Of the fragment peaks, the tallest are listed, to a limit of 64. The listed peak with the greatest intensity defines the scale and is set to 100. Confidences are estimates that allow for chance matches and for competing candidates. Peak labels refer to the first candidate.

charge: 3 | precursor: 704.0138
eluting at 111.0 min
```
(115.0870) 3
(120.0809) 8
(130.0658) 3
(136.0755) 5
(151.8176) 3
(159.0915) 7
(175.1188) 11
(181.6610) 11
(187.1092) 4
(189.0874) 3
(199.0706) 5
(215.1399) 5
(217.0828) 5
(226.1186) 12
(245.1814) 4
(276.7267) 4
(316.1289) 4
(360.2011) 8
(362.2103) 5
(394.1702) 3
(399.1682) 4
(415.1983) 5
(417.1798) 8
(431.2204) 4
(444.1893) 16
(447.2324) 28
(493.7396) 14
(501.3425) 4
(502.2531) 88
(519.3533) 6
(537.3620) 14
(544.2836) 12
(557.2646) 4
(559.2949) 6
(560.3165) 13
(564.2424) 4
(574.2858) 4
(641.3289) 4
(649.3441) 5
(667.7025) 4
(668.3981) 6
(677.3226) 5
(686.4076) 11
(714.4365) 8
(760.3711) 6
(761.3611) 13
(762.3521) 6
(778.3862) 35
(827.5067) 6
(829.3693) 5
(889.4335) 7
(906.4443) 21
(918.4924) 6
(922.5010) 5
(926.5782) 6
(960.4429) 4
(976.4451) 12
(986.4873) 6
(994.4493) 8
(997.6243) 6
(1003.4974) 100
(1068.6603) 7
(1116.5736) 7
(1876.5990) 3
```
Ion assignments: 175.1188 = y(1) +R | 360.2011 = y(3) +AN | 447.2324 = y(4) +S | 560.3165 = y(5) +L | 906.4443 = y(7) +QW[Dioxidation] | 1003.4974 = y(8) +P | 502.2531 = y(8)++ | 1116.5736 = y(9) +L | 316.1289 = b(2) +WE | 417.1798 = b(3) +T | 564.2424 = b(4) +F | 677.3226 = b(5) +L | 778.3862 = b(6) +T | 994.4493 = b(8) +SE | 761.3611 = y(6)-NH3 | 889.4335 = y(7)-NH3 | 986.4873 = y(8)-NH3 | 493.7396 = y(8)-NH3++ | 399.1682 = b(3)-H2O | 760.3711 = b(6)-H2O | 976.4451 = b(8)-H2O | 189.0874 = internal TS | 199.0706 = internal SE-H2O | 215.1399 = internal LT | 217.0828 = internal SE | 226.1186 = internal PQ | 362.2103 = internal TFL | 444.1893 = internal PQW[Dioxidation] | 120.0809 = F immonium | 159.0915 = W immonium
Shortlist:
  WETFLTSELPQW[Dioxidation]LSANR (confidence 90%)
Formula: C96H140N24O30
Theoretical neutral mass: 2109.0167 Da
Precursor mass error: +1.4 ppm
Bond coverage: 12 of 16
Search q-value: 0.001
Observed mass: 2109.020 Da
Order taken from the database: W1-E2, S7-E8, Q11-W12, A15-N16

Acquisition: The sample derives from Mycobacterium tuberculosis H37Rv. Peptides were produced with trypsin as the protease. Which instrument? Orbitrap Eclipse.